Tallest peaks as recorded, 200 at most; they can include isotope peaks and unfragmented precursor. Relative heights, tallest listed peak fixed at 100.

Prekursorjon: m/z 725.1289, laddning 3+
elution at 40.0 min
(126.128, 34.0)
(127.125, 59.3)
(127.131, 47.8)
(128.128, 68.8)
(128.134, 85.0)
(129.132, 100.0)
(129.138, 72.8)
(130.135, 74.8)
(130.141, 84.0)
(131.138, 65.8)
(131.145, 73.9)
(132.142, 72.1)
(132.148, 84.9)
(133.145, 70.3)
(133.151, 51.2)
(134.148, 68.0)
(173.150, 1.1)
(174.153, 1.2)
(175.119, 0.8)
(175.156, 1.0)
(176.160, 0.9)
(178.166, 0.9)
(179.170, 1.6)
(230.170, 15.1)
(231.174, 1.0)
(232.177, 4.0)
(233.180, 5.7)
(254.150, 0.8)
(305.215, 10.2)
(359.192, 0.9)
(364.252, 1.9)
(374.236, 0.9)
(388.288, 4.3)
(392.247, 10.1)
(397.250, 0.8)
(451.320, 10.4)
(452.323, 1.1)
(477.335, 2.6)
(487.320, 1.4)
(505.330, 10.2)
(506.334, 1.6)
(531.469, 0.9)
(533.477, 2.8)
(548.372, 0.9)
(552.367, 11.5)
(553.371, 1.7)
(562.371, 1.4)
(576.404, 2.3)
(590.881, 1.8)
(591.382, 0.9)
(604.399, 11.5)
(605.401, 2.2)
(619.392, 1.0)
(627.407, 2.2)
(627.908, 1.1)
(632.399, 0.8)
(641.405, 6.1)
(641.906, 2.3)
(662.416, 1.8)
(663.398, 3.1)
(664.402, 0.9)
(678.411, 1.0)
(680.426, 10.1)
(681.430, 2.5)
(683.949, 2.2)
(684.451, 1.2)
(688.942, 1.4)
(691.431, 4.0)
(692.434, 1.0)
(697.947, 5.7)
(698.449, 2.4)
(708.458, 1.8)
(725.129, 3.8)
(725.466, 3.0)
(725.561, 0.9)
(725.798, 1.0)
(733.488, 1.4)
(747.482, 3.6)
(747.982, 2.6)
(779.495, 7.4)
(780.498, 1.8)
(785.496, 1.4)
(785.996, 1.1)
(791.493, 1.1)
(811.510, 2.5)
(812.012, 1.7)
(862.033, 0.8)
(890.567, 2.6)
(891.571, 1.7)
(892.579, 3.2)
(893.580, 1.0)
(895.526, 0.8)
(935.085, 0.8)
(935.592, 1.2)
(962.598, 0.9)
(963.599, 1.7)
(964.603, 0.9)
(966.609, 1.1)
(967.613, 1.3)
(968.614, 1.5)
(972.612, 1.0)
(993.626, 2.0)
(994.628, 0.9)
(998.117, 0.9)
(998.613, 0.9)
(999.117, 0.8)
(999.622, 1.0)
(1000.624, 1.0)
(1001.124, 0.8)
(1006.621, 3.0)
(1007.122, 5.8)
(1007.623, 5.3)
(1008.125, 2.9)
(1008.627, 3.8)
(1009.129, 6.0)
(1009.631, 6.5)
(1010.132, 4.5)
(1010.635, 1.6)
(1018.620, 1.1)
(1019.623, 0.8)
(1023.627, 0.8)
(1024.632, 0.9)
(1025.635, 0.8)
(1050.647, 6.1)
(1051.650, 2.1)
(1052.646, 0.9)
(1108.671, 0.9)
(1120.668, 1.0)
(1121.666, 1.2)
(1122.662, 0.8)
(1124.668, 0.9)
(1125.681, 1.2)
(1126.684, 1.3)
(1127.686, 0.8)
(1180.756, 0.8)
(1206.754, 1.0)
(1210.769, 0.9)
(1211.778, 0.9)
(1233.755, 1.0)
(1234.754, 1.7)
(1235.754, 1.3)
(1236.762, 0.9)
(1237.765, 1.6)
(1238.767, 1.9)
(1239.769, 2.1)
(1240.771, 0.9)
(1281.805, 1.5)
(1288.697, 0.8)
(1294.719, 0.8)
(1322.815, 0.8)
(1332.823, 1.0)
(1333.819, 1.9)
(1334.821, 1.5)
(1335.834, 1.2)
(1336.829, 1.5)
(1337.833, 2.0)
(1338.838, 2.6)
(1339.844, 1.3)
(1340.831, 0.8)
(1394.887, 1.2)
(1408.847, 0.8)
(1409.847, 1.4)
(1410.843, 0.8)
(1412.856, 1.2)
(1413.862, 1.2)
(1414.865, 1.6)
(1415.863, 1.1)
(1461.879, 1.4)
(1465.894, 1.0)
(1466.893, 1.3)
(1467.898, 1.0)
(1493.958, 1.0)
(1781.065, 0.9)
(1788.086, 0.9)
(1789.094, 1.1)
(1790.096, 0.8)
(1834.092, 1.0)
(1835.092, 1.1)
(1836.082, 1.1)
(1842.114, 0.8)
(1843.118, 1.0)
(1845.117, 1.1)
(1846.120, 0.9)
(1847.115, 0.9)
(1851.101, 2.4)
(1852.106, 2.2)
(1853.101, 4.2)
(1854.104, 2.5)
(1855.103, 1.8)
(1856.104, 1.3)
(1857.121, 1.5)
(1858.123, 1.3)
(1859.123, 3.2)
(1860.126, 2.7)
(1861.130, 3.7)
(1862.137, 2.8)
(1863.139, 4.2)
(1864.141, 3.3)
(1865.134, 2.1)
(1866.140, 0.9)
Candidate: (+304.21)-SLVSK(+304.21)GTLVQTK(+304.21) (0.99)
Explained intensity: 85%
Observed mass: 2172.365 Da
Labelled peaks: 129.132 = reporter; 128.134 = reporter; 132.148 = reporter; 130.141 = reporter; 130.135 = reporter; 131.145 = reporter; 129.138 = reporter; 132.142 = reporter; 133.145 = reporter; 128.128 = reporter; 134.148 = reporter; 131.138 = reporter; 127.125 = reporter; 133.151 = reporter; 127.131 = reporter; 126.128 = reporter; 552.367 = y2; 604.399 = b3; 451.320 = y1; 505.330 = b2; 305.215 = whole tag; 392.247 = b1; 680.426 = y3; 779.495 = y4; 1050.647 = y7; 641.405 = b7(2+); 697.947 = b8(2+); 691.431 = b4; 725.129 = precursor(3+); 747.482 = b9(2+); 892.579 = y5; 663.398 = y3-17; 725.466 = precursor(3+) 13C; 477.335 = a2; 747.982 = b9(2+) 13C; 811.510 = b10(2+); 681.430 = y3 13C; 698.449 = b8(2+) 13C; 576.404 = a3; 641.906 = b7(2+) 13C; 605.401 = b3 13C; 1051.650 = y7 13C; 993.626 = y6; 364.252 = a1; 780.498 = y4 13C; 590.881 = b6(2+); 662.416 = y3-18; 553.371 = y2 13C; 812.012 = b10(2+) 13C; 506.334 = b2 13C; 1281.805 = b7; 487.320 = b2-18; 688.942 = b8-18(2+); 562.371 = b5(2+); 785.496 = y9(2+); 1394.887 = b8; 785.996 = y9(2+) 13C; 452.323 = y1 13C; 893.580 = y5 13C; 1493.958 = b9; 678.411 = int(SK(+304.21)GT); 725.798 = precursor(3+) 13C2; 692.434 = b4 13C; 1052.646 = y7 13C2; 664.402 = y3-17 13C; 994.628 = y6 13C; 591.382 = int(K(+304.21)GT); 1180.756 = b6; 632.399 = b7-18(2+); 862.033 = b11(2+)

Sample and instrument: The specimen is from Homo sapiens. Sample conditions: strain: LNCaP; material: nuclear lysate. Digested with trypsin. Measured on Orbitrap Exploris 480 (HCD).